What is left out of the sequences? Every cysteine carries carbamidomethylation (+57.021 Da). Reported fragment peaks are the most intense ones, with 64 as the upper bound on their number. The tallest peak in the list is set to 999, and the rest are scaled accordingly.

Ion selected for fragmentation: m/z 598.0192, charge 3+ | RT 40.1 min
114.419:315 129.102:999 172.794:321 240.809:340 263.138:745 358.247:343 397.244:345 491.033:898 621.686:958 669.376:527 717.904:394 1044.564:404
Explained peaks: y2 at 263.138 | y9 at 1044.564 | y12++ at 669.376 | y13++ at 717.904 | b2++ at 129.102 | b3 at 358.247
Best hit: KKTPPPVPPRTTTKPF
Est. probability: 90%
Also possible: nothing close
Chemical formula: C84H138N22O21; Error: -2.7 ppm; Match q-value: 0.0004; Organism: Homo sapiens; Precursor neutral mass: 1791.036 Da

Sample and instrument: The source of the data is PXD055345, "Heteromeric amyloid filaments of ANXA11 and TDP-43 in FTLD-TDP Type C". The sample under study is from Homo sapiens. Conditions of this sample: material: prefrontal cortex, sarkosyl-insoluble filament extract; clinical group: FTLD-TDP type C; extract: sarkosyl-insoluble, chymotrypsin digest; fraction: 5. Protease for the digest: chymotrypsin. The instrument was Q Exactive Plus, and the fragmentation method was HCD.